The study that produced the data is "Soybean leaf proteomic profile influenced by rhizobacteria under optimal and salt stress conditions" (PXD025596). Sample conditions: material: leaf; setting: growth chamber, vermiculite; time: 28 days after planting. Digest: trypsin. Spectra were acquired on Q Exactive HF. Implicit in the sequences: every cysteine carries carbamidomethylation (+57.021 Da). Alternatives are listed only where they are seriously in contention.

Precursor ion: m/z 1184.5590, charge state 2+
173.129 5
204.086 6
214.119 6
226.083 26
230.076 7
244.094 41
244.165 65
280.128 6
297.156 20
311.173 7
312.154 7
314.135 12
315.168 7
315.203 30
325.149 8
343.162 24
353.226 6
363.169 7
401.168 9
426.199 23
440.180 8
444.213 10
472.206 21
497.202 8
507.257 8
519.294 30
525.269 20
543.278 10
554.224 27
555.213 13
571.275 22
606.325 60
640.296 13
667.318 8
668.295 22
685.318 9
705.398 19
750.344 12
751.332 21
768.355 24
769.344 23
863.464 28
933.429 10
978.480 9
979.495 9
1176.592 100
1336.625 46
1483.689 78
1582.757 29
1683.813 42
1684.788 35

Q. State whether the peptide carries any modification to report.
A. No, none to report.

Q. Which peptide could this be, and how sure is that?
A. ENVDGGLTVFCPTDSAVSGFAPK [confident]

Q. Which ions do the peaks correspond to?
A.
* 214.119 = internal-NV
* 226.083 = b(2)-H2O
* 230.076 = internal-DGG
* 244.094 = b(2)
* 244.165 = y(2)
* 314.135 = internal-PTD
* 315.168 = a(3)
* 315.203 = y(3)
* 325.149 = b(3)-H2O
* 343.162 = b(3)
* 363.169 = internal-SGFA
* 401.168 = internal-PTDS
* 440.180 = b(4)-H2O
* 472.206 = internal-PTDSA
* 497.202 = b(5)-H2O
* 519.294 = y(5)
* 554.224 = b(6)-H2O
* 571.275 = internal-PTDSAV
* 606.325 = y(6)
* 668.295 = b(7)-NH3
* 685.318 = b(7)
* 705.398 = y(7)
* 768.355 = b(8)-H2O
* 769.344 = b(8)-NH3
* 863.464 = y(9)
* 978.480 = y(10)
* 1176.592 = y(12)
* 1336.625 = y(13)
* 1483.689 = y(14)
* 1582.757 = y(15)
* 1683.813 = y(16)